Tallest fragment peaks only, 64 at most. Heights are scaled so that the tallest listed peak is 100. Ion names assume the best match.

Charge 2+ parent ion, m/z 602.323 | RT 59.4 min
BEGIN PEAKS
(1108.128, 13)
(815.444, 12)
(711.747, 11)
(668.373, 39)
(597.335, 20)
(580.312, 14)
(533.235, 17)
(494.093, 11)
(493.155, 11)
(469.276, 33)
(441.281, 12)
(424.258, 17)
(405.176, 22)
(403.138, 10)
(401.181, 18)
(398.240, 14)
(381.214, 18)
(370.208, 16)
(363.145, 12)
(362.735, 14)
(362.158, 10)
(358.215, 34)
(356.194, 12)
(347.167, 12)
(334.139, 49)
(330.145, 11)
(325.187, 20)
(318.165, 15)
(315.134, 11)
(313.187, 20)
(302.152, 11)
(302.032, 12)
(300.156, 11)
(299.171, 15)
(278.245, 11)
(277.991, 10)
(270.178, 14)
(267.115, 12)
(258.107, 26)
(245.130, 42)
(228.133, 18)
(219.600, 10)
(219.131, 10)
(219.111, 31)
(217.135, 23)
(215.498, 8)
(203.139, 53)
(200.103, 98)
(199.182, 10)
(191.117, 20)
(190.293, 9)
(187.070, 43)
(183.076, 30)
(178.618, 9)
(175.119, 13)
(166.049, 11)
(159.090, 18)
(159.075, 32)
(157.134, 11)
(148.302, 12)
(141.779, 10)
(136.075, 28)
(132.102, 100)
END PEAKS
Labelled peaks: 132.102 y1 | 183.076 b2-NH3 | 200.103 b2 | 203.139 y2 | 258.107 internal ADA | 299.171 internal QLG | 300.156 y3-H2O | 313.187 b3 | 318.165 y3 | 334.139 internal FAD | 356.194 internal GVQA | 370.208 b4 | 398.240 internal QLGV | 405.176 internal AFAD | 441.281 a5 | 469.276 b5 | 580.312 b6-NH3 | 597.335 b6 | 668.373 b7 | 815.444 b8
Best hit: AQLGVQAFADAL
Confidence in the match: confident, 99%
Other candidates: n/a
PTMs: none | Elemental formula: C54H86N14O17 | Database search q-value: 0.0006 | Source protein: T-complex protein 1 subunit zeta (Cct6a, P80317) | Species: Mus musculus | Cleavage: one end was not made by the enzyme | Order not fixed by the main ion series: A1-Q2

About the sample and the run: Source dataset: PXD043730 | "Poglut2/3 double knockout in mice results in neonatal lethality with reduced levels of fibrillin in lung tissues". The material is from Mus musculus. Digestion enzyme: trypsin. The mass spectrometer used was Q Exactive, with HCD as the fragmentation method.